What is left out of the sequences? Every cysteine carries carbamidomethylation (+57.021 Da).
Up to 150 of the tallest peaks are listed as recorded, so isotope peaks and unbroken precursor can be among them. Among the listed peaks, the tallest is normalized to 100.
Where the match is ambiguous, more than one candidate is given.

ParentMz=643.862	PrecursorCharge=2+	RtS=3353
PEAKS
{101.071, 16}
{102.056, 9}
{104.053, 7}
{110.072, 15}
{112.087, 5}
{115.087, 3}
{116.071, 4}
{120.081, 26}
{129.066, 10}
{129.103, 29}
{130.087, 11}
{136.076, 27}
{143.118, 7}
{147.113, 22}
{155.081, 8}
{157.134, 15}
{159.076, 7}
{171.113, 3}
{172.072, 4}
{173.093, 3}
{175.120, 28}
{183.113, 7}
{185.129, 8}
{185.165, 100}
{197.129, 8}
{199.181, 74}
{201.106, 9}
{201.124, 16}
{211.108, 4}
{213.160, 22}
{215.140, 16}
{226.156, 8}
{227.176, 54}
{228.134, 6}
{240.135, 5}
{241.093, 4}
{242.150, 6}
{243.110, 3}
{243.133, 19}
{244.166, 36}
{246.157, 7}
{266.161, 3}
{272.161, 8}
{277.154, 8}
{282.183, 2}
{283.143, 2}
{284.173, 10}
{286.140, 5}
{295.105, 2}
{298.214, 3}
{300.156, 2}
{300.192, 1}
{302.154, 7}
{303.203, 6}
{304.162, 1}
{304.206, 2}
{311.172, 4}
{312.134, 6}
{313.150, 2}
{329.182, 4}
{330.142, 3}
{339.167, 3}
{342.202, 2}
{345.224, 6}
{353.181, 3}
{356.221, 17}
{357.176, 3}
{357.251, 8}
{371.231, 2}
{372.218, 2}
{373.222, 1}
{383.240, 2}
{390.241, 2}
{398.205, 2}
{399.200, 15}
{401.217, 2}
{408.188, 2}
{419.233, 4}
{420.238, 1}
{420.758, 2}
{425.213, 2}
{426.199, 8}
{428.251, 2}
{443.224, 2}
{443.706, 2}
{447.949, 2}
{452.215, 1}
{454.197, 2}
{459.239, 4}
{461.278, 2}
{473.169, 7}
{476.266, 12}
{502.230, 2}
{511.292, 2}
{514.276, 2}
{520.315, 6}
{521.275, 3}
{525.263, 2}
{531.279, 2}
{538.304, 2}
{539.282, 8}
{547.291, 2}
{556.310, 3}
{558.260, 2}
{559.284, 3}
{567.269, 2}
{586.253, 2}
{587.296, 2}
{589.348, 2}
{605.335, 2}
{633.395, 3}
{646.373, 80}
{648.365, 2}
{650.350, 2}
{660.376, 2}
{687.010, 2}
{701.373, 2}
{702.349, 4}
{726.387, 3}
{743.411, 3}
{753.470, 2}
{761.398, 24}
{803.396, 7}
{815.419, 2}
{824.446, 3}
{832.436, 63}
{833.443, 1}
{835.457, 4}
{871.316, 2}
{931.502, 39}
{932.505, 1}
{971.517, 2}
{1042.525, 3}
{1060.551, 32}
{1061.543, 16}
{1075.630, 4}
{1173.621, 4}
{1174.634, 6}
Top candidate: ILEVADGIMVAR [0.99]
Mods: none | Theoretical neutral mass: 1285.7064 Da | Share of listed intensity explained: 39% | Bond coverage: 11 of 11 | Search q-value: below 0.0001 | Measured neutral mass: 1285.709 Da | Residues whose order the peaks leave open: none
Assigned peaks: 102.056 [imm. E], 104.053 [imm. M], 112.087 [imm. R-NH3], 175.120 [y1], 199.181 [a2], 227.176 [b2], 246.157 [y2], 286.140 [int. VAD], 300.156 [int. EVA], 302.154 [int. GIM], 342.202 [int. LEV], 345.224 [y3], 356.221 [b3], 357.176 [int. ADGI], 459.239 [y4-NH3], 476.266 [y4], 589.348 [y5], 646.373 [y6], 761.398 [y7], 832.436 [y8], 833.443 [y8 M+1], 931.502 [y9], 932.505 [y9 M+1], 1060.551 [y10], 1173.621 [y11]

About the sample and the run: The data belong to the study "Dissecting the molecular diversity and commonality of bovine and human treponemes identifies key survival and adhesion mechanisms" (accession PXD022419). Protease: trypsin. The mass spectrometer was Q Exactive.